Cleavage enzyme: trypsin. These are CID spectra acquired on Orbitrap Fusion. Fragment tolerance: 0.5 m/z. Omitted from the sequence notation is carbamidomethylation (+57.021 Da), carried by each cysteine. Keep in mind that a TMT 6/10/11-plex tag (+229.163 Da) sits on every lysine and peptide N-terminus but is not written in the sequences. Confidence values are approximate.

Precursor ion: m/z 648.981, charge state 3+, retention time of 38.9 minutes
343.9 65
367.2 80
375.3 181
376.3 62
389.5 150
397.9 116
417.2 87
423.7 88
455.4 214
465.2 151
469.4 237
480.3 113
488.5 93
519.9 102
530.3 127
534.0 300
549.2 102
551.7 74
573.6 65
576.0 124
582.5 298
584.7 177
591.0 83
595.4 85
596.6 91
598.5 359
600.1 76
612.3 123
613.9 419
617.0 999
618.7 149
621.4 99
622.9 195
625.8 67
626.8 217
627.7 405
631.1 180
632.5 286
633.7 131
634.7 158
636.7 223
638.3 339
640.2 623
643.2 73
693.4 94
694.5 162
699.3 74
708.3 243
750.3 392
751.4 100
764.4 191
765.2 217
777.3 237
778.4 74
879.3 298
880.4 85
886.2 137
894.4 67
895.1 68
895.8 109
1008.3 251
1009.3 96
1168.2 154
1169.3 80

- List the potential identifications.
  HLCHCEEGYILER [confident]

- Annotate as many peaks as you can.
  417.2 -> y3; 480.3 -> b2; 530.3 -> y4; 534.0 -> b6(2+); 584.7 -> y9(2+); 598.5 -> b7(2+); 612.3 -> a3; 626.8 -> b8(2+); 640.2 -> b3; 643.2 -> precursor-H2O(3+); 693.4 -> y5; 699.3 -> b9-H2O(2+); 708.3 -> b9(2+); 750.3 -> y6; 751.4 -> y6+i; 765.2 -> b10(2+); 777.3 -> b4; 778.4 -> b4+i; 879.3 -> y7; 880.4 -> y7+i

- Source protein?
  Low-density lipoprotein receptor-related protein 2 (LRP2, P98164), residues 369 to 381.

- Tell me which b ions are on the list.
  b2, b3, b4, b6, b7, b8, b9 and b10.